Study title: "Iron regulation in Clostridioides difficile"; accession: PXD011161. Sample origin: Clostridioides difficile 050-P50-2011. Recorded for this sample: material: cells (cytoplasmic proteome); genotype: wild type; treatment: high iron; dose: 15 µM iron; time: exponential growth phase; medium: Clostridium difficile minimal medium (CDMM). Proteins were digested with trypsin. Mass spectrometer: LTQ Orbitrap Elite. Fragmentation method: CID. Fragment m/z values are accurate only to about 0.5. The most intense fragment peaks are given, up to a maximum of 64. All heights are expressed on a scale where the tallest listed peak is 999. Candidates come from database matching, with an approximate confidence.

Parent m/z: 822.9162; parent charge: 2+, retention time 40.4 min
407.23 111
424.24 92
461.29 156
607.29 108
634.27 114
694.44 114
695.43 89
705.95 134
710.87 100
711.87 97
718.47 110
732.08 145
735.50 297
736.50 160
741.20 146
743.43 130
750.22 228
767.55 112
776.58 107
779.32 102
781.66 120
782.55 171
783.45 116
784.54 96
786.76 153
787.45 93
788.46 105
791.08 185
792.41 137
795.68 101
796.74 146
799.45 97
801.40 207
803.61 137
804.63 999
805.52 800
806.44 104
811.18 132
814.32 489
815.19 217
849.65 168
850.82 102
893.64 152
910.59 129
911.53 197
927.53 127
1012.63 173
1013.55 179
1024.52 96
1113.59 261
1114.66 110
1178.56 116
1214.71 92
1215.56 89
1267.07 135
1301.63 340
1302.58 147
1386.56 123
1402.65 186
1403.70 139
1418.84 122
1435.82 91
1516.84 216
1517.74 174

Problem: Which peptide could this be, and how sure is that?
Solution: KNTSTTYNPLTNYK
ID confidence: confident

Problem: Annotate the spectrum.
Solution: y3-NH3 (407.23), y3 (424.24), y6-NH3 (718.47), y6 (735.50), y6 13C (736.50), precursor-H2O 2+ (814.32), y7 (849.65), y7 13C (850.82), b8 (910.59), y8 (1012.63), y9 (1113.59), y9 13C (1114.66), y10 (1214.71), y10 13C (1215.56), y11 (1301.63), y11 13C (1302.58), y12 (1402.65), y12 13C (1403.70), y13 (1516.84), y13 13C (1517.74)

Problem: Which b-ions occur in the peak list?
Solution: b8.